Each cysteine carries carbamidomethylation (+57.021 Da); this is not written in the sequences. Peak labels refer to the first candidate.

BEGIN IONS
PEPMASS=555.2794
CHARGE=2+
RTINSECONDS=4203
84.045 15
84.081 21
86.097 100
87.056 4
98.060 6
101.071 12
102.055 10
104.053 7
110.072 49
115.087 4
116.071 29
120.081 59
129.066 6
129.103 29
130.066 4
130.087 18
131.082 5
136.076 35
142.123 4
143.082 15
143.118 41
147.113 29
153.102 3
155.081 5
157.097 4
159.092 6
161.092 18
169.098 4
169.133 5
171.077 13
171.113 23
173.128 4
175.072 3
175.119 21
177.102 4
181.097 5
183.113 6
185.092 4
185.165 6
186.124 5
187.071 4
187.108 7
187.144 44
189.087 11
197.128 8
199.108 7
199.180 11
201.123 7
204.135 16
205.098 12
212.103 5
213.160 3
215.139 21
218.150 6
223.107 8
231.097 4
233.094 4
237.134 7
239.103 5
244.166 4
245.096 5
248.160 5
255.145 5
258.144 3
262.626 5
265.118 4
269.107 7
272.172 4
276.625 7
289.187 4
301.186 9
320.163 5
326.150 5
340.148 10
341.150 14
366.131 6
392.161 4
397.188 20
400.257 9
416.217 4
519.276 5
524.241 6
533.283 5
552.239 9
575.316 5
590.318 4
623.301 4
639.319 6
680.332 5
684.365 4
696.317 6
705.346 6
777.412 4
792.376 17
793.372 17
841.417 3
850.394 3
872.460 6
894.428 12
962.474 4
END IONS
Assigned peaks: y1 +K 147.113; y2 +A 218.150; y3 +A 289.187; y5 +TE 519.276; y6 +A 590.318; y7 +D 705.346; y8 +S 792.376; y10 +GI 962.474; b2 +FG 205.098; y1-H2O 129.103; y1-NH3 130.087; y2-NH3 201.123; a2 177.102; GIS internal 258.144; imm(E-H2O) 84.045; imm(K-NH3) 84.081; imm(L/I) 86.097; imm(E) 102.055; imm(F) 120.081
Candidates, best first: {"FGISDATEAAK": 0.99}
Modifications: none | Mass error: +3.8 ppm | Cleavages seen: 9 of 10 | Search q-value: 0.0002 | Protein: Lipid droplet-regulating VLDL assembly factor AUP1 homolog (F44B9.5, P34426) | Location: 268-278 | Organism: Caenorhabditis elegans | Precursor neutral mass: 1108.544 Da | Residues the ladder does not order: T7-E8

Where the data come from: The study covers Caenorhabditis elegans and Homo sapiens. Proteins were digested with trypsin. Mass spectrometer Q Exactive HF, fragmentation HCD.